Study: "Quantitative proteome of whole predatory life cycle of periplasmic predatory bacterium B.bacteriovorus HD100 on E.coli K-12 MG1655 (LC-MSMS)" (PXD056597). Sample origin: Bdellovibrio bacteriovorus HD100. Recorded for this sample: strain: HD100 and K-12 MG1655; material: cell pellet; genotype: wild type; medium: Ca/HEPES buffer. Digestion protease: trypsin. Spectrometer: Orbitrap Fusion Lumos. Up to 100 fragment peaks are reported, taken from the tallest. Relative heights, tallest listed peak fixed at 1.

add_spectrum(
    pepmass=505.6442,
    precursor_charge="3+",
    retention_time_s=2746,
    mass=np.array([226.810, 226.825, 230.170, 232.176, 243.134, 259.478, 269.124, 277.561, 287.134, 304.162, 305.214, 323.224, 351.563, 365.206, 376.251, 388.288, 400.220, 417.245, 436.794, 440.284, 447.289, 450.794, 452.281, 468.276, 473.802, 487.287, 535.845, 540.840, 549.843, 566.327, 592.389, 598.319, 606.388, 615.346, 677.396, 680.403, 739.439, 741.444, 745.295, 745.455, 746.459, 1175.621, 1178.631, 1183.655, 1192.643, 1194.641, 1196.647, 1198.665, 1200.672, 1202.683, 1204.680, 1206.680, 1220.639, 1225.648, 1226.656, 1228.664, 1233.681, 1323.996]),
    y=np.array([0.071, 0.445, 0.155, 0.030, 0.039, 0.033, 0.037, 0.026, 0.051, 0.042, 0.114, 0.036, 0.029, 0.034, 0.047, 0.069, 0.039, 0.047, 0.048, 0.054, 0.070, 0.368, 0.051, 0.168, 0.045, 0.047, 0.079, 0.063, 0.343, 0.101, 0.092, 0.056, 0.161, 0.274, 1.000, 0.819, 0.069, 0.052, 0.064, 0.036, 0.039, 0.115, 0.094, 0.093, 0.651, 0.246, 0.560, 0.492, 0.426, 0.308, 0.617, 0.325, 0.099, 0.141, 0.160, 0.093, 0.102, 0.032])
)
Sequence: [+304.2071]-YK[+304.2071]PTIER - 0.90
Elemental formula: C57[13C]14H117N13[15N]4O18
Precursor mass error: -0.4 ppm
Share of listed intensity explained: 18%
Bond coverage: 4 of 6
Organism: Bdellovibrio bacteriovorus
Measured neutral mass: 1513.911 Da
Order not shown by the fragments: P3-T4, E6-R7
Peak assignments:
y(2) 304.162
y(3) 417.245
y(5) 615.346
b(1) 468.276
b(2)(2+) 450.794
b(4)(2+) 549.843
b(5)(2+) 606.388
y(2)-NH3 287.134
y(3)-NH3 400.220
y(5)-NH3 598.319
b(4)-H2O(2+) 540.840
a(1) 440.284
tag ion 305.214